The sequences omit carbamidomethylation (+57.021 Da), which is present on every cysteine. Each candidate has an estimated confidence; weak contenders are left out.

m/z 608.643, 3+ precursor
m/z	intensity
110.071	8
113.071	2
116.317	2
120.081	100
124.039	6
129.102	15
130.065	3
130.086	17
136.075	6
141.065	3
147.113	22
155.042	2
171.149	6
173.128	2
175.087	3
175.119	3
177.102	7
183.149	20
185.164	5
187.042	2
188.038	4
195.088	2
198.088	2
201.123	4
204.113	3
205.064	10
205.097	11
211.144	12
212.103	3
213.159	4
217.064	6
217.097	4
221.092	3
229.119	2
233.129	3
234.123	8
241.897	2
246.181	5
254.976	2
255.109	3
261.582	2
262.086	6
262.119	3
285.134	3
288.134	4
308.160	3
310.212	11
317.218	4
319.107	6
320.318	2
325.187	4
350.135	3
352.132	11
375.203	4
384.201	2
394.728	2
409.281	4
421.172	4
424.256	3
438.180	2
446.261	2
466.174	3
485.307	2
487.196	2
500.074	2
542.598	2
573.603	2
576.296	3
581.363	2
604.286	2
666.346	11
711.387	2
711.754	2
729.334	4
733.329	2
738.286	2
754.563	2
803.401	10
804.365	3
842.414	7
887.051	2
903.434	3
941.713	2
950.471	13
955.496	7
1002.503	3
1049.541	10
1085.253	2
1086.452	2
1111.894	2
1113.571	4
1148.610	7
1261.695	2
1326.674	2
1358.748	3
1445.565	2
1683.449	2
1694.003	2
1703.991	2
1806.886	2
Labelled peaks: 110.071: imm. H, 120.081: imm. F, 129.102: y1-H2O, 130.086: y1-NH3, 136.075: imm. Y, 147.113: y1, 177.102: a2, 183.149: internal PI-CO, 185.164: internal IV-CO, 195.088: internal HG, 205.064: internal GM[Oxidation], 205.097: b2, 211.144: internal PI, 212.103: internal NP, 213.159: internal IV, 221.092: internal GY, 246.181: y2, 262.086: internal M[Oxidation]N, 285.134: internal FH, 288.134: b3-CH4SO, 310.212: internal PIV, 317.218: y3, 319.107: internal GM[Oxidation]N, 325.187: internal NPI, 350.135: internal GYE, 352.132: b3, 384.201: internal VFH, 409.281: internal PIVV, 421.172: internal GYEA, 424.256: internal NPIV, 438.180: a4, 446.261: y4, 466.174: b4, 487.196: internal HGYE, 666.346: y6, 711.387: b7-CH4SO, 803.401: y7, 950.471: y8, 1049.541: y9, 1148.610: y10, 1261.695: y11, 1358.748: y12
Sequence: FGM[Oxidation]NPIVVFHGYEAVK
Confidence: 99%
Other contenders: n/a
PTMs: oxidation on M3
Chemical formula: C86H126N20O22S
Bond coverage: 13 of 15
Precursor neutral mass: 1822.907 Da

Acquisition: The sample was sourced from Homo sapiens. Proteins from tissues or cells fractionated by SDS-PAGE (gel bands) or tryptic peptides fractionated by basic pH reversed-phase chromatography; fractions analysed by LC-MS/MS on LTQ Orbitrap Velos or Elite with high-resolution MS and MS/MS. Conditions of this sample: clinical group: histologically normal; time: adult; material: liver; extract: basic reversed-phase peptide fractionation; method: basic reversed-phase fractionation, LTQ Orbitrap Elite; fraction: 03. How were the ions fragmented? By HCD.